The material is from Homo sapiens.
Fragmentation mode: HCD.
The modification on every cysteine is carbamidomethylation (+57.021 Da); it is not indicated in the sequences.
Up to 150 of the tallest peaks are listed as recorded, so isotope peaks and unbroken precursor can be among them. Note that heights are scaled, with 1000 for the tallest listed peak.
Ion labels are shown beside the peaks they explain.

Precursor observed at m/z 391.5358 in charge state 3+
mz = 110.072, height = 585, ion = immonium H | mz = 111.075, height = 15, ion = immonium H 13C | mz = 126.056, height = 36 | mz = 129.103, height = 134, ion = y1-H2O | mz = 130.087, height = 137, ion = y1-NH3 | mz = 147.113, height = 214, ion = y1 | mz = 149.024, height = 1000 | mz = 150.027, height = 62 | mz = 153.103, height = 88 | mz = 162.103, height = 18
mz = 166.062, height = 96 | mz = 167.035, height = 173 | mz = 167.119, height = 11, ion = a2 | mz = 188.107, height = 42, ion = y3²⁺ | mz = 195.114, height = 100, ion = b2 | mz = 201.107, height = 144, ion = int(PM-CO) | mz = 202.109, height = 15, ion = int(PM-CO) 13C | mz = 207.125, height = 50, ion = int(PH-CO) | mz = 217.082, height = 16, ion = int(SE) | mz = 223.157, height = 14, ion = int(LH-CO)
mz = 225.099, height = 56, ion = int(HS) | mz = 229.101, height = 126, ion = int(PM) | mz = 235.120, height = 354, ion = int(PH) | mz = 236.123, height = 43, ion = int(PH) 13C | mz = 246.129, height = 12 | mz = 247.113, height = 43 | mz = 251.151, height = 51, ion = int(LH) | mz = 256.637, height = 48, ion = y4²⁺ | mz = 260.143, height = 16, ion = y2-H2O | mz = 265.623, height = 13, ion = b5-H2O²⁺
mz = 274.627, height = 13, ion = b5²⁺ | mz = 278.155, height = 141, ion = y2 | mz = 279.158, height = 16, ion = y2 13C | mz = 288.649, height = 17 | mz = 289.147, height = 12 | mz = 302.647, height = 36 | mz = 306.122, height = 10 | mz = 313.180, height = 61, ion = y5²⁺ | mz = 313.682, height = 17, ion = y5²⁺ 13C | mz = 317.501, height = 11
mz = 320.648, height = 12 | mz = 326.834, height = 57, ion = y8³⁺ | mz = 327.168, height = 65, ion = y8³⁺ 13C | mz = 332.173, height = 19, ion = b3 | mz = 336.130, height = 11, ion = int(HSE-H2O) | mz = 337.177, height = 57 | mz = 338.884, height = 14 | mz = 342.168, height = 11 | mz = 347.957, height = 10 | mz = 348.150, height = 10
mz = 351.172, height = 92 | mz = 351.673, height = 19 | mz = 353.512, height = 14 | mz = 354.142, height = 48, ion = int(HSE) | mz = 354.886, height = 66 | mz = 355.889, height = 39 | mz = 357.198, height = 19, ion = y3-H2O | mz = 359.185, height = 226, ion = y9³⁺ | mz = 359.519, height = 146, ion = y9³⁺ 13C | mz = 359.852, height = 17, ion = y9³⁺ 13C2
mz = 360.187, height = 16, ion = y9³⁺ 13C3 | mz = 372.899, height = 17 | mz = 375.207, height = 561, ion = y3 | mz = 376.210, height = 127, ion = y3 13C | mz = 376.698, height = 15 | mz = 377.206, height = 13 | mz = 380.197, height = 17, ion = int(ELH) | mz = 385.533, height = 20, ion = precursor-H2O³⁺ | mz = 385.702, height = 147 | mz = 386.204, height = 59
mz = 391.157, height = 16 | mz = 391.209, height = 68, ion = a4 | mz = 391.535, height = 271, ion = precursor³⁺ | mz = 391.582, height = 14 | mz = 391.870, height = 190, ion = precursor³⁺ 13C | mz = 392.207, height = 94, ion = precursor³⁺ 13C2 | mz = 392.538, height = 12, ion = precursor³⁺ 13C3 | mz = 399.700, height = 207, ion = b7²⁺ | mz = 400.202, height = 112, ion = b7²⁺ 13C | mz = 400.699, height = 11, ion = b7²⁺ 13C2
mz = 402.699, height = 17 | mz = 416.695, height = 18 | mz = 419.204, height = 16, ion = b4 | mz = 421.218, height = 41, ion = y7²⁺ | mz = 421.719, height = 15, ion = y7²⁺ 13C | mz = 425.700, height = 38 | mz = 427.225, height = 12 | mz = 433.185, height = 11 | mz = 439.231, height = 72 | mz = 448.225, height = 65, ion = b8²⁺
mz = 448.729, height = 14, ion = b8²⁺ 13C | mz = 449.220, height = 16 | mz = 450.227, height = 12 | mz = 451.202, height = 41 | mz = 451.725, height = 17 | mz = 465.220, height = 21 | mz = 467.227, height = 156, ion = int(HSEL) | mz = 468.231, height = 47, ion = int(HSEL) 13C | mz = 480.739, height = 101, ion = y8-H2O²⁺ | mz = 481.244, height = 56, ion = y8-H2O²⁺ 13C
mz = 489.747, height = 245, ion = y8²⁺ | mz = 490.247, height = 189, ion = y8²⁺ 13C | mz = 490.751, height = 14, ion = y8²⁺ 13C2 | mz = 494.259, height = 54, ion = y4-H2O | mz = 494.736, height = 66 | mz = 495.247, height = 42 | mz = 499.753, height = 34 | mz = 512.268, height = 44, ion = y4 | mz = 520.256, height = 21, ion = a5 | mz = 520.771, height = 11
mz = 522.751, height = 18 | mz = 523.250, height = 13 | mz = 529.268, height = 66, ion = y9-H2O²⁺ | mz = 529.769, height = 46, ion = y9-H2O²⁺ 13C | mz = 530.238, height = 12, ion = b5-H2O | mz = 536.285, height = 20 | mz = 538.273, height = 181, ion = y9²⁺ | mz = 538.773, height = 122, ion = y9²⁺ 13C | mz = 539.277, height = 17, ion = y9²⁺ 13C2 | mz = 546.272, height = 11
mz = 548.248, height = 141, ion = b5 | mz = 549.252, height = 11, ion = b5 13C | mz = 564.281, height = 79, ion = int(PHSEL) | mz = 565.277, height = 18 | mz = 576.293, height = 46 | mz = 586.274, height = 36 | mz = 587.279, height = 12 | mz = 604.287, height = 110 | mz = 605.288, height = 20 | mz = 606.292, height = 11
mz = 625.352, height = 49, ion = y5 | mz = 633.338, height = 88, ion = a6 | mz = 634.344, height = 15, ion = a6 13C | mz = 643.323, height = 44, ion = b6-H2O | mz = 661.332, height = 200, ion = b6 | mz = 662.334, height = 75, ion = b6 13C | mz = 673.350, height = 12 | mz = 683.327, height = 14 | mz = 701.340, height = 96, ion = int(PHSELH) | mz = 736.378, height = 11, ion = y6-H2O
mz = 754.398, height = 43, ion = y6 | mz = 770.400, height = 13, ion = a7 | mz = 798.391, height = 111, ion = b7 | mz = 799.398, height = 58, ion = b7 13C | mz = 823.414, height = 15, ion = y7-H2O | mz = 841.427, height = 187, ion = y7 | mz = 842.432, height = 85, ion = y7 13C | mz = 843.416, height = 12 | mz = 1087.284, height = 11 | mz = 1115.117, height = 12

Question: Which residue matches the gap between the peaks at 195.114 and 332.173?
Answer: The distance between the peaks is 137.059, which fits the residue mass of histidine (H), 137.059.

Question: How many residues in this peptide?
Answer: Length: 10 residues.

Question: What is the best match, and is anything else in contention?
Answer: PPHSELHPMK
Assignment confidence: 99%
Other candidates: none